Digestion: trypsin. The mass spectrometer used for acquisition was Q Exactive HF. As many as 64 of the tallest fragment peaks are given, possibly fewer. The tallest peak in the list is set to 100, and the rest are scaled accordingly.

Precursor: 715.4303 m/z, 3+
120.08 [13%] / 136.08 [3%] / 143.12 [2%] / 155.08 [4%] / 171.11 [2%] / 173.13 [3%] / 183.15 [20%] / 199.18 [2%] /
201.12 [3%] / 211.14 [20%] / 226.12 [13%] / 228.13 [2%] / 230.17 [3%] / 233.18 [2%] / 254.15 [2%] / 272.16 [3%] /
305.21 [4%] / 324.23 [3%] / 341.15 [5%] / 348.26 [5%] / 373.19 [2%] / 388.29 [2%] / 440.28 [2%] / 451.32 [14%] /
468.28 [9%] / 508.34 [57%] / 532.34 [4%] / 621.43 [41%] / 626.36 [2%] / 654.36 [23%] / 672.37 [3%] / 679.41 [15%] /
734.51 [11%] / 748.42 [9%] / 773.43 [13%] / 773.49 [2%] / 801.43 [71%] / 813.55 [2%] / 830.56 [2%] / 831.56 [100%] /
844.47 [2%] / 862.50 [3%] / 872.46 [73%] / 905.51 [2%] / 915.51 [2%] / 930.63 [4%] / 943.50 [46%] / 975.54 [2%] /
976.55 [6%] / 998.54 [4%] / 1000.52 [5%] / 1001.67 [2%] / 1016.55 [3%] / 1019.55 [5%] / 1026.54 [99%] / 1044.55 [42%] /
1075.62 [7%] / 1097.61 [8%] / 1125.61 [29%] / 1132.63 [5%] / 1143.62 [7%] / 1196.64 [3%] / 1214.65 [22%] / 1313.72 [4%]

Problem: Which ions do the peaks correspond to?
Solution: {"y1": 451.32, "y2": 508.34, "y3": 621.43, "y4": 734.51, "y5": 831.56, "y6": 930.63, "y7": 1001.67, "b1": 468.28, "b2": 654.36, "b3": 801.43, "b4": 872.46, "b5": 943.50, "b6": 1044.55, "b7": 1143.62, "b8": 1214.65, "b9": 1313.72, "b6-18": 1026.54, "b7-18": 1125.61, "b8-18": 1196.64, "a1": 440.28, "a2": 626.36, "a3": 773.43, "a4": 844.47, "a5": 915.51, "a6": 1016.55, "internal VA-28": 143.12, "internal VA": 171.11, "internal TV-28": 173.13, "internal PL-28": 183.15, "internal TV": 201.12, "internal PL": 211.14, "internal ATV-18": 254.15, "internal ATV": 272.16, "internal PLI": 324.23, "imm(F)": 120.08, "imm(Y)": 136.08, "whole tag": 305.21}

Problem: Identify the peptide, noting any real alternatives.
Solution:
1) [TMTpro]-YWFAATVAVPLIGK[TMTpro] (prob. 99%)